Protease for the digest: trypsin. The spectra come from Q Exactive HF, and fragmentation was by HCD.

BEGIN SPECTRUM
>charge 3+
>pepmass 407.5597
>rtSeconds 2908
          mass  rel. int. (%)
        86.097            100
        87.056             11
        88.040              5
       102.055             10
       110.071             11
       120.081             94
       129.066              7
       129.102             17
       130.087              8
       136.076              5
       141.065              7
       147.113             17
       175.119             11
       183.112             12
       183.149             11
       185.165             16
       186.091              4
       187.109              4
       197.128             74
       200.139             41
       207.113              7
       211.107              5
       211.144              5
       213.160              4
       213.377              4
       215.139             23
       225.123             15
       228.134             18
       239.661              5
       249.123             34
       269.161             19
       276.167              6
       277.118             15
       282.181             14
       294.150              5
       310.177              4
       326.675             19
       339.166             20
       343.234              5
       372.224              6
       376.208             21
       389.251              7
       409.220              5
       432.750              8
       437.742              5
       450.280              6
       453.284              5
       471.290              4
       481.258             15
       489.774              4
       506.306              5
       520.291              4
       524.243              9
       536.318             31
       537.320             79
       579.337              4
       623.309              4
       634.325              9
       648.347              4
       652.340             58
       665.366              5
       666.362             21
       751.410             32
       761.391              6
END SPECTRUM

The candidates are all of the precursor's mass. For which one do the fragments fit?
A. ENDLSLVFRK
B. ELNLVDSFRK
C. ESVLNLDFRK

Answer: B

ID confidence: confident, 99%
Fragment matches:
- immonium L/I, 86.097
- immonium F, 120.081
- y4, 537.320
- y5, 652.340
- internal LN-CO, 200.139
- y6, 751.410
- a2, 215.139
- y6++, 376.208
- b3-H2O, 339.166
- y4++, 269.161
- y5++, 326.675
- internal LN, 228.134
- y1, 147.113
- y1-H2O, 129.102
- internal LV-CO, 185.165
- b2-H2O, 225.123
- y8-NH3++, 481.258
- immonium N, 87.056
- a1, 102.055
- y5-H2O, 634.325
- y1-NH3, 130.087
- y7++, 432.750
- y3, 450.280
- immonium D, 88.040
- y8++, 489.774
- y4-NH3, 520.291
- internal LV, 213.160